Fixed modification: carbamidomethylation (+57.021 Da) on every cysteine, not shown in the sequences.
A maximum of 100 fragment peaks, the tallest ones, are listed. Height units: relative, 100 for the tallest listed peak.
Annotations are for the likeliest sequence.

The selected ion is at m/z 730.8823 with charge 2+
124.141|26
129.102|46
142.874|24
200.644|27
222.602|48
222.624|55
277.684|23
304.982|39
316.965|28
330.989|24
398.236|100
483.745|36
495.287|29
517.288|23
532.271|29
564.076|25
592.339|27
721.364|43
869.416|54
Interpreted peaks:
mz,ion
398.24,y4
495.29,y5
592.34,y6
869.42,b8
483.75,b9^2
532.27,b10^2
129.10,a2
Peptide call: VGTPTRPCPPPPGK
Confidence: 60%
Competing matches: none
Measured neutral mass: 1459.750 Da

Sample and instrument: The sample comes from Mus musculus. Recorded for this sample: material: male germ cells; fraction: fraction 5. Digestion protease: trypsin. Data were collected with HCD fragmentation on Q Exactive HF.